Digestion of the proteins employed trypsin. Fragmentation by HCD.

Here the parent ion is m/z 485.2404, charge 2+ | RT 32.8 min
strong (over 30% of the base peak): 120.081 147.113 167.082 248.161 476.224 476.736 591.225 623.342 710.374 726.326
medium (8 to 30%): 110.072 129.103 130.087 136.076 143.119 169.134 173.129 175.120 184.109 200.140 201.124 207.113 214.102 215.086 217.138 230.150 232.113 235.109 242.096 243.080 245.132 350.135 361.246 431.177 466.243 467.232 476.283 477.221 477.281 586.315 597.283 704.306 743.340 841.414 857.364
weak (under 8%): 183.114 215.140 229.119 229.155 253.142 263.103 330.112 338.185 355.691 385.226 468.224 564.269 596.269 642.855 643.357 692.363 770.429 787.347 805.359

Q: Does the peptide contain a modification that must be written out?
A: None.

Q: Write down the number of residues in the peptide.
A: Residues: 8.

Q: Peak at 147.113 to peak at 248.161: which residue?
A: The separation is 101.048, consistent with threonine (T) at residue mass 101.048.

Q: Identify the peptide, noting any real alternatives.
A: QMSFDLTK
Match probability: 0.99
Lower-ranked matches: none

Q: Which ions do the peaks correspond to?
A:
- 710.374: y6
- 591.225: b5-H2O
- 248.161: y2
- 120.081: immonium F
- 623.342: y5
- 147.113: y1
- 350.135: SFD internal
- 361.246: y3
- 207.113: SF-CO internal
- 129.103: y1-H2O
- 130.087: y1-NH3
- 704.306: b6-H2O
- 242.096: b2-H2O
- 232.113: a2
- 841.414: y7
- 235.109: SF internal
- 230.150: y2-H2O
- 201.124: DL-CO internal
- 243.080: b2-NH3
- 330.112: b3-NH3
- 692.363: y6-H2O
- 215.140: LT internal
- 355.691: y6(2+)
- 263.103: FD internal
- 805.359: b7-H2O
- 229.119: DL internal

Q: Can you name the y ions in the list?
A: y1, y2, y3, y5, y6 and y7.

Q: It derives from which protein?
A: Kinase D-interacting substrate of 220 kDa (KIDINS220, Q9ULH0), residues 916 to 923.